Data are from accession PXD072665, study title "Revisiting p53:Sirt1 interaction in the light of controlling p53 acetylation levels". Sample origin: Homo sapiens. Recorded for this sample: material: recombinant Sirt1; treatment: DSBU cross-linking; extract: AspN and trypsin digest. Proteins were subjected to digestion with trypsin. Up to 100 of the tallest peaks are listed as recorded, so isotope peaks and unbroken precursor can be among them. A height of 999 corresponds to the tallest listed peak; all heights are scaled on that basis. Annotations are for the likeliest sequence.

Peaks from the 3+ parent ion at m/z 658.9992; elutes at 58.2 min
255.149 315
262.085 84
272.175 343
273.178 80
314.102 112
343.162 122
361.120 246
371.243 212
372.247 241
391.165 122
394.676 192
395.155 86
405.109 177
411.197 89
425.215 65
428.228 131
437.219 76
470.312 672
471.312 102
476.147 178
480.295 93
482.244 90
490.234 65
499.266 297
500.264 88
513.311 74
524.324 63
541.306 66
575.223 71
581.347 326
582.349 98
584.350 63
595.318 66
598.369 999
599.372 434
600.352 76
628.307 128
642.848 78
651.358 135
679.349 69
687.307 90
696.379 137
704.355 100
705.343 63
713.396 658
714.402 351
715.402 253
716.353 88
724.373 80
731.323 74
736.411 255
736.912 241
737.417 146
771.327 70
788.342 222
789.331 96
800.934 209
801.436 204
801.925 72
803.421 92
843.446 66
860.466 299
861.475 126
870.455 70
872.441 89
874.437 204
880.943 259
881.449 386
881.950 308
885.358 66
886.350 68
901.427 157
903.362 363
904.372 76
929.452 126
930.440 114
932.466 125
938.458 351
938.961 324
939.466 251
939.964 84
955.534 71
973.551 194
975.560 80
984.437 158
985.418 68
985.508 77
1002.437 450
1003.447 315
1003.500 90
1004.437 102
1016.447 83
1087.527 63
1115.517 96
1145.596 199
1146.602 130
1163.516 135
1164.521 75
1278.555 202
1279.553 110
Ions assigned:
mz,ion
255.149,y2-NH3
272.175,y2
273.178,y2 13C
343.162,int N[+0.9840]QV
361.120,int C[+57.0215]EA
371.243,y3
391.165,int FN[+0.9840]Q
405.109,int DC[+57.0215]E
428.228,int VRGD
470.312,y4
471.312,y4 13C
476.147,int DC[+57.0215]EA
490.234,int FN[+0.9840]QV
575.223,b5
581.347,y5-NH3
582.349,y5-NH3 13C
598.369,y5
599.372,y5 13C
642.848,y11-NH3++
651.358,y11++
696.379,y6-NH3
713.396,y6
714.402,y6 13C
715.402,y6 13C2
736.411,y13++
736.912,y13++ 13C
737.417,y13++ 13C2
800.934,y14++
801.436,y14++ 13C
843.446,y7-NH3
860.466,y7
861.475,y7 13C
872.441,y15-NH3++
880.943,y15++
881.449,y15++ 13C
881.950,y15++ 13C2
929.452,y16-H2O++
938.458,y16++
938.961,y16++ 13C
939.466,y16++ 13C2
939.964,y16++ 13C3
973.551,y8
984.437,b9-H2O
985.418,b9-NH3
1002.437,b9
1003.447,b9 13C
1087.527,a10
1115.517,b10
1145.596,y10
1146.602,y10 13C
Best hit: VDC[+57.0215]EAVRGDIFN[+0.9840]QVVPR
Confidence: almost certain
Error: +6.5 ppm; Intensity explained: 68%; Bonds covered: 14 of 16; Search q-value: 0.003; Protein match: NAD-dependent protein deacetylase sirtuin-1 (SIRT1, Q96EB6); Location: 378-394; Neutral mass: 1973.976 Da; Order not shown by the fragments: G8-D9, P16-R17